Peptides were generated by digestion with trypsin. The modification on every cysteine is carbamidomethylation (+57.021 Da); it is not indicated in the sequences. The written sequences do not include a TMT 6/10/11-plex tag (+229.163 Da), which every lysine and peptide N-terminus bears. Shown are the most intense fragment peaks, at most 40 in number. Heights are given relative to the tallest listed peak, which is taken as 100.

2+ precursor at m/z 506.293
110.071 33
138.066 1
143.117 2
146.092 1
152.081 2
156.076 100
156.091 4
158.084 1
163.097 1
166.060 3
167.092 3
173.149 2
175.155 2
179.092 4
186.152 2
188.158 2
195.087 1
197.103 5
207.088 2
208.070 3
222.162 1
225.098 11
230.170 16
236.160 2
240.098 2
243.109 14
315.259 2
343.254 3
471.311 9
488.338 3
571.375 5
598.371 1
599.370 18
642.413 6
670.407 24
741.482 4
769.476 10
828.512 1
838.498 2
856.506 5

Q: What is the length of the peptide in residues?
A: Residues: 7.

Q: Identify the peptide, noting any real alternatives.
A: IQQAVSH
Match probability: 99%

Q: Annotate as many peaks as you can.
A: 156.08 [y1] | 110.07 [imm H] | 670.41 [b4] | 599.37 [b3] | 230.17 [whole tag] | 243.11 [y2] | 225.10 [y2-H2O] | 769.48 [b5] | 471.31 [b2] | 642.41 [a4] | 856.51 [b6] | 571.38 [a3] | 741.48 [a5] | 343.25 [b1] | 315.26 [a1] | 838.50 [b6-H2O] | 828.51 [a6] | 138.07 [y1-H2O]

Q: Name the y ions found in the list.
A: y1 and y2.

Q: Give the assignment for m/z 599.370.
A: m/z 599.370 is identified as b3, representing the first 3 residues (IQQ), charge 1+.

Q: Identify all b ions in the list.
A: b1, b2, b3, b4, b5 and b6.